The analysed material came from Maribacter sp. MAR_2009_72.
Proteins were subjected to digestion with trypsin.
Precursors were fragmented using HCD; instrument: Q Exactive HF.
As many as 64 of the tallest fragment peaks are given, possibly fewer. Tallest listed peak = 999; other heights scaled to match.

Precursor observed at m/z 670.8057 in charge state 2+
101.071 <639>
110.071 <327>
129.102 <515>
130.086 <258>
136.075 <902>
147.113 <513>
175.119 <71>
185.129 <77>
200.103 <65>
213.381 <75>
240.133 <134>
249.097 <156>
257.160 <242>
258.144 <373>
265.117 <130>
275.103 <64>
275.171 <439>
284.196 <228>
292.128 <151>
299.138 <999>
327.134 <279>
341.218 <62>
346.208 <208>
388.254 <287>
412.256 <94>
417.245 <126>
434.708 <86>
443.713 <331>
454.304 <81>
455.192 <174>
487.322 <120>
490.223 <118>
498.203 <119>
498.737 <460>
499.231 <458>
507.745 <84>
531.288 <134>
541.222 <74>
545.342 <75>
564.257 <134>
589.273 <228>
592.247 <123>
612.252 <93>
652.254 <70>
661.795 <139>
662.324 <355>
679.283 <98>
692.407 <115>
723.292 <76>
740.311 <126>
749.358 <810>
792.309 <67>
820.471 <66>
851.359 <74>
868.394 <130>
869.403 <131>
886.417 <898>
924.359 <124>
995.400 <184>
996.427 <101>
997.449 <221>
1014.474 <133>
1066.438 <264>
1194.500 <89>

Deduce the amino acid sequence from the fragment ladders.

Precursor record: m/z 670.8057 | charge 2+ | neutral mass 1339.597 Da.

The y series is read from the C-terminus and starts from water plus a proton (19.018):
y1 147.113: +128.095 = K
y2 275.171: +128.058 = Q
y3 346.208: +71.037 = A
y4 417.245: +71.037 = A
y5 531.288: +114.043 = N
y6 662.324: +131.036 = M
y7 749.358: +87.034 = S
y8 886.417: +137.059 = H
y9 1014.474: +128.057 = Q
Whole peptide (MH+) minus the last y ion: 326.13 = a mass that would fit Y + Y

b-ion ladder, read starting at the N-terminus, from a single proton (1.007):
b2 327.134: +326.127 = a mass that would fit Y + Y
b3 455.192: +128.058 = Q
b4 592.247: +137.055 = H
b5 679.283: +87.036 = S
b7 924.359: +245.076 = a gap consistent with M + N
b8 995.400: +71.041 = A
b9 1066.438: +71.038 = A
b10 1194.500: +128.062 = Q
Spacing between the final b ion and MH+ minus water: 128.09 = K

What the steps support is [326.127 Da]QHSMNAAQK; they leave the rest open.

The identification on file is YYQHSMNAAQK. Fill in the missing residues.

- YY: calculated 326.127, observed 326.127
Calculated mass 1339.598 Da; observed 1339.597 Da.

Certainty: near certain
Labelled peaks: 101.07 [Imm-Q], 110.07 [Imm-H], 129.10 [y1-H2O+], 130.09 [y1-NH3+], 136.08 [Imm-Y], 147.11 [y1+], 200.10 [internal AQ], 257.16 [y2-H2O+], 258.14 [y2-NH3+], 275.17 [y2+], 292.13 [internal YQ], 299.14 [a2+], 327.13 [b2+], 346.21 [y3+], 417.25 [y4+], 434.71 [y8-H2O++], 443.71 [y8++], 455.19 [b3+], 498.20 [b8++], 498.74 [y9-H2O++], 499.23 [y9-NH3++], 507.75 [y9++], 531.29 [y5+], 564.26 [a4+], 589.27 [y10++], 592.25 [b4+], 661.80 [precursor-H2O++], 662.32 [y6+], 679.28 [b5+], 749.36 [y7+], 792.31 [b6-H2O+], 886.42 [y8+], 924.36 [b7+], 995.40 [b8+], 997.45 [y9-NH3+], 1014.47 [y9+], 1066.44 [b9+], 1194.50 [b10+]